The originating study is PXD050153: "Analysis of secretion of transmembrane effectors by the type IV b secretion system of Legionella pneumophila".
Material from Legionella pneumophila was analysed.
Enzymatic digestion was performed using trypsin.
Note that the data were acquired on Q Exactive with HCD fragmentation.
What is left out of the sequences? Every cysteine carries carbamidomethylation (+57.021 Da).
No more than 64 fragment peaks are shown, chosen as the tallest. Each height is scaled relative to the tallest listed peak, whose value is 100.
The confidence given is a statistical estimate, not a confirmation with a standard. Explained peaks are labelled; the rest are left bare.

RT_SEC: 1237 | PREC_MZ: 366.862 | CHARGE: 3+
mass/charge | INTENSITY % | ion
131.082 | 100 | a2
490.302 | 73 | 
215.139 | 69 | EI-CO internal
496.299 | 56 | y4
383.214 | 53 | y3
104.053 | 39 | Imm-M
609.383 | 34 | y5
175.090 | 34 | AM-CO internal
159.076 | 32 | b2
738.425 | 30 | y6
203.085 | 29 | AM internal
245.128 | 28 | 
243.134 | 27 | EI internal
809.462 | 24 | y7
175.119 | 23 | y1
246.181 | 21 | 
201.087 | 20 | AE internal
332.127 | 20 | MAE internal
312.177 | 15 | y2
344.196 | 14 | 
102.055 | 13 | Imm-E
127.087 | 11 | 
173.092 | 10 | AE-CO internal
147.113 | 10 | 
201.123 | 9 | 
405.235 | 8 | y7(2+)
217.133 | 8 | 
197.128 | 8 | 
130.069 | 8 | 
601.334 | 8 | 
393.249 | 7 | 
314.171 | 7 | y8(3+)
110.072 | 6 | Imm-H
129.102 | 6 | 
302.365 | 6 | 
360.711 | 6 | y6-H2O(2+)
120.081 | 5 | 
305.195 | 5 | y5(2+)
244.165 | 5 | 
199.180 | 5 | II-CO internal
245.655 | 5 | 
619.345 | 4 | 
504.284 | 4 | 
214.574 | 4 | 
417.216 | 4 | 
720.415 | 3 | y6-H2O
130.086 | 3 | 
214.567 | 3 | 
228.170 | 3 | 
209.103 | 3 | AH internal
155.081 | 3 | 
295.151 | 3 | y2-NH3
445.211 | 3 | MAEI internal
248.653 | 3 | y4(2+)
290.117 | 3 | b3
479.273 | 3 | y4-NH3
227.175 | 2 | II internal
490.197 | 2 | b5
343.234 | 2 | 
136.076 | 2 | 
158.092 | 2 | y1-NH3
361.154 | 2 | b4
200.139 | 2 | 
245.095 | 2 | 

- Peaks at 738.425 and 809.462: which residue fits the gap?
  Observed difference: 71.037. Matching residue: alanine (A). Residue mass: 71.037.

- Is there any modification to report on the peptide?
  None to report.

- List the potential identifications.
  1) SAMAEIIAHR	0.99